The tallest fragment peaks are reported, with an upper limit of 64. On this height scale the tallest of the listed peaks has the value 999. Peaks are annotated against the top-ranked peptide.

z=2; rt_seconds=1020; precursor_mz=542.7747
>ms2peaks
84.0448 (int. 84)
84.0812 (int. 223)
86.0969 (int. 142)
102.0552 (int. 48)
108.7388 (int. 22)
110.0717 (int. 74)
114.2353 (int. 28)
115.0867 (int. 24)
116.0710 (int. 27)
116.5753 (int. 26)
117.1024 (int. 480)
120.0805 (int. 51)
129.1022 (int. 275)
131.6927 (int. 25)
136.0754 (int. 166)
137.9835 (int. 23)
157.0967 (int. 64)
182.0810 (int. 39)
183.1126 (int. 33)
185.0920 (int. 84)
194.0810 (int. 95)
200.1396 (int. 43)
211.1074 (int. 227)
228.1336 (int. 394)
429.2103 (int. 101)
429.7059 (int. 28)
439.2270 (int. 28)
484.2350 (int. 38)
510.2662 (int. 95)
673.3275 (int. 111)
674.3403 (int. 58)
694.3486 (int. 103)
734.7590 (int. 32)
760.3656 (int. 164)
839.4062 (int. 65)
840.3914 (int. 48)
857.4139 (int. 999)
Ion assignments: imm(Q-NH3) (84.0448); imm(Y) (136.0754); internal PS-CO (157.0967); y1 (182.0810); internal PS (185.0920); a2 (200.1396); b2-NH3 (211.1074); b2 (228.1336); y7++ (429.2103); y7++ isotope (429.7059); y3 (439.2270); y8-H2O++ (484.2350); y4 (510.2662); y5 (673.3275); y5 isotope (674.3403); y6 (760.3656); y7-H2O (839.4062); y7-NH3 (840.3914); y7 (857.4139)
ID: VQPSYATRY, probability 99%
Theoretical neutral mass: 1083.5349 Da | Error: -0.1 ppm | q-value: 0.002 | Protein match: Prolyl hydroxylase EGLN3 (EGLN3, Q9H6Z9) | Protein positions: 198-206 | Precursor neutral mass: 1083.535 Da | Order not fixed by the main ion series: V1-Q2, T7-R8

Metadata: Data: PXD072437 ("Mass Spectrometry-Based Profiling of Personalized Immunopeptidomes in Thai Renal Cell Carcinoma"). The analysed material came from Homo sapiens. Recorded for this sample: material: kidney tumour tissue; clinical group: renal cell carcinoma; extract: HLA class I immunopeptides (W6/32 immunoprecipitation); fraction: 11. No enzymatic digestion preceded the measurement of these peptides. Analysis was carried out on Q Exactive HF.